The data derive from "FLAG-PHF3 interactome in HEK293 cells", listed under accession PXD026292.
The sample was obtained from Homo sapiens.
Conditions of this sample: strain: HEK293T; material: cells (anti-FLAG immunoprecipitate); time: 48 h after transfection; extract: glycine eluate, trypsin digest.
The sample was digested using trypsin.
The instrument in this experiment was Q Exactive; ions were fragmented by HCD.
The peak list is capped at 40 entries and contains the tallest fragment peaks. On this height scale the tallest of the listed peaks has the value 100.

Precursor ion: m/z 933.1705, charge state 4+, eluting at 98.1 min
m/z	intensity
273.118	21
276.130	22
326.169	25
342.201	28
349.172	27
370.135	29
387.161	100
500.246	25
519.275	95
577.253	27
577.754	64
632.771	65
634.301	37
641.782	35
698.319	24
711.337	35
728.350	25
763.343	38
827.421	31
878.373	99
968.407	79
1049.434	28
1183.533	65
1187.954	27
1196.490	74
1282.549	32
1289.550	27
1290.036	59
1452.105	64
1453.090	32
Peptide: NSGQIEVVPEVSVSSSHSSVSSC[Trioxidation]LEM[Oxidation]KDEDGLDSK
Confidence: 0.35
Other candidates: -
Precursor neutral mass: 3728.653 Da
Ions assigned: b_4 (387.161); y_8 (878.373); y_5 (519.275); y_27+++ (968.407); y_22++ (1196.490); y_11-H2O++ (632.771); y_27++ (1452.105); y_7 (763.343); y_6 (634.301); b_7-NH3 (711.337); y_11++ (641.782); y_11 (1282.549); b_8 (827.421); b_4-NH3 (370.135); int IEV (342.201); y_10++ (577.253); y_24++ (1289.550); y_3 (349.172); int VPE (326.169); b_5 (500.246); b_7 (728.350); y_12++ (698.319); int SGQ (273.118)